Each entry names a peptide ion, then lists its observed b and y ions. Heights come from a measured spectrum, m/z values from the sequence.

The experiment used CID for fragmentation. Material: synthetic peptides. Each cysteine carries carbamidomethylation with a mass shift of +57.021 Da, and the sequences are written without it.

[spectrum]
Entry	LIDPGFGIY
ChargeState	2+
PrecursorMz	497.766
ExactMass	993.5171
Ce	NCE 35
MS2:
#1 {182.081, 50} y1
#2 {227.175, 51} b2
#3 {295.165, 9} y2
#4 {342.202, 40} b3
#5 {352.187, 20} y3
#6 {439.255, 3} b4
#7 {556.277, 1} y5
#8 {643.345, 40} b6
#9 {653.329, 44} y6
#10 {700.366, 10} b7
#11 {768.356, 25} y7
#12 {813.451, 100} b8
#13 {881.440, 3} y8

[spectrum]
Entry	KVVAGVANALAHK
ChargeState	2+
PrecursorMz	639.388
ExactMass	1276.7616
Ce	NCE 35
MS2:
#1 {228.171, 5} b2
#2 {284.172, 8} y2
#3 {327.239, 11} b3
#4 {355.209, 8} y3
#5 {370.227, 5} b8++
#6 {398.276, 13} b4
#7 {440.754, 5} y9++
#8 {455.298, 8} b5
#9 {468.293, 5} y4
#10 {476.272, 8} y10++
#11 {497.806, 5} b11++
#12 {525.806, 34} y11++
#13 {539.330, 11} y5
#14 {554.366, 18} b6
#15 {566.335, 68} b12++
#16 {575.341, 100} y12++
#17 {625.403, 21} b7
#18 {653.373, 13} y6
#19 {724.410, 34} y7
#20 {739.446, 5} b8
#21 {810.483, 8} b9
#22 {823.478, 16} y8
#23 {880.500, 45} y9
#24 {923.567, 13} b10
#25 {951.537, 37} y10
#26 {994.604, 24} b11
#27 {1050.605, 37} y11
#28 {1131.663, 21} b12
#29 {1149.674, 16} y12

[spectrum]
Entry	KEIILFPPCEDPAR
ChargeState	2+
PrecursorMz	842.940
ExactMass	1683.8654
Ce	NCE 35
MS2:
#1 {258.145, 1} b2
#2 {343.209, 12} y3
#3 {371.229, 5} b3
#4 {458.236, 2} y4
#5 {469.789, 1} b8++
#6 {471.211, 1} y8++
#7 {484.313, 6} b4
#8 {587.278, 2} y5
#9 {597.397, 14} b5
#10 {614.326, 8} b10++
#11 {714.371, 16} y12++
#12 {744.465, 58} b6
#13 {747.309, 2} y6
#14 {778.893, 7} y13++
#15 {941.415, 100} y8
#16 {1088.483, 31} y9
#17 {1201.567, 14} y10
#18 {1227.644, 2} b10
#19 {1314.651, 5} y11
#20 {1342.671, 13} b11
#21 {1427.735, 2} y12
#22 {1510.761, 2} b13

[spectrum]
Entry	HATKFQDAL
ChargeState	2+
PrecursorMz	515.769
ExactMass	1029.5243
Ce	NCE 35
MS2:
#1 {209.103, 42} b2
#2 {310.151, 5} b3
#3 {357.190, 21} b6++
#4 {414.704, 55} b7++
#5 {438.246, 5} b4
#6 {446.225, 3} y4
#7 {450.222, 100} b8++
#8 {585.314, 5} b5
#9 {593.293, 5} y5
#10 {713.373, 16} b6
#11 {721.388, 8} y6
#12 {822.436, 63} y7
#13 {828.400, 5} b7
#14 {893.473, 29} y8

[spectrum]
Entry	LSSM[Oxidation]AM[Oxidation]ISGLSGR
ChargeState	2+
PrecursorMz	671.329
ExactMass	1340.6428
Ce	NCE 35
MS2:
#1 {232.140, 9} y2
#2 {288.155, 3} b3
#3 {319.172, 43} y3
#4 {418.718, 2} y8++
#5 {432.257, 11} y4
#6 {435.191, 6} b4
#7 {454.237, 1} y9++
#8 {489.278, 49} y5
#9 {506.228, 7} b5
#10 {527.755, 10} y10++
#11 {571.271, 81} y11++
#12 {576.310, 100} y6
#13 {614.787, 17} y12++
#14 {653.263, 47} b6
#15 {689.394, 44} y7
#16 {766.347, 30} b7
#17 {836.429, 41} y8
#18 {853.379, 12} b8
#19 {907.467, 44} y9
#20 {910.401, 7} b9
#21 {1023.485, 29} b10
#22 {1054.502, 7} y10
#23 {1110.517, 8} b11
#24 {1141.534, 8} y11
#25 {1167.538, 2} b12
#26 {1228.566, 2} y12

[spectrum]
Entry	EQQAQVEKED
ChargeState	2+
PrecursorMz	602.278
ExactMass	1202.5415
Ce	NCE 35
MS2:
#1 {258.108, 11} b2
#2 {263.087, 9} y2
#3 {374.180, 5} y6++
#4 {386.167, 2} b3
#5 {391.182, 73} y3
#6 {457.204, 12} b4
#7 {471.238, 9} b8++
#8 {473.727, 13} y8++
#9 {520.225, 71} y4
#10 {535.759, 100} b9++
#11 {537.757, 11} y9++
#12 {585.263, 61} b5
#13 {619.293, 57} y5
#14 {684.331, 20} b6
#15 {747.352, 20} y6
#16 {813.374, 24} b7
#17 {818.389, 35} y7
#18 {941.469, 25} b8
#19 {946.448, 11} y8

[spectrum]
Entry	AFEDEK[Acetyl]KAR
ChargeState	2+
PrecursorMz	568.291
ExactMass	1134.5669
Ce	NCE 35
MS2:
#1 {175.119, 9} y1
#2 {219.113, 31} b2
#3 {246.156, 27} y2
#4 {272.682, 5} y4++
#5 {337.203, 5} y5++
#6 {348.155, 7} b3
#7 {374.251, 32} y3
#8 {394.717, 27} y6++
#9 {445.716, 3} b7++
#10 {459.238, 93} y7++
#11 {463.182, 15} b4
#12 {481.235, 1} b8++
#13 {532.772, 88} y8++
#14 {544.357, 52} y4
#15 {592.225, 6} b5
#16 {673.399, 57} y5
#17 {762.330, 12} b6
#18 {788.426, 98} y6
#19 {890.425, 6} b7
#20 {917.469, 100} y7
#21 {961.463, 18} b8
#22 {1064.537, 1} y8

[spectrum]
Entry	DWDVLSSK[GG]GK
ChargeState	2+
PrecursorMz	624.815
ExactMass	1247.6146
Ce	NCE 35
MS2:
#1 {204.134, 4} y2
#2 {302.114, 24} b2
#3 {417.140, 76} b3
#4 {446.272, 16} y3
#5 {474.261, 8} y8++
#6 {516.209, 41} b4
#7 {533.304, 33} y4
#8 {567.301, 32} y9++
#9 {620.336, 10} y5
#10 {629.293, 3} b5
#11 {716.325, 14} b6
#12 {733.420, 100} y6
#13 {803.357, 3} b7
#14 {832.489, 24} y7
#15 {947.516, 41} y8
#16 {1045.495, 5} b8
#17 {1102.516, 3} b9

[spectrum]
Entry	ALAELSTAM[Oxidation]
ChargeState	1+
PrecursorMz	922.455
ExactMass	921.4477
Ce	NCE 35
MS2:
#1 {338.138, 10} y3
#2 {385.208, 11} b4
#3 {425.170, 35} y4
#4 {498.292, 32} b5
#5 {538.254, 48} y5
#6 {585.324, 27} b6
#7 {667.297, 20} y6
#8 {686.372, 32} b7
#9 {738.334, 22} y7
#10 {757.409, 100} b8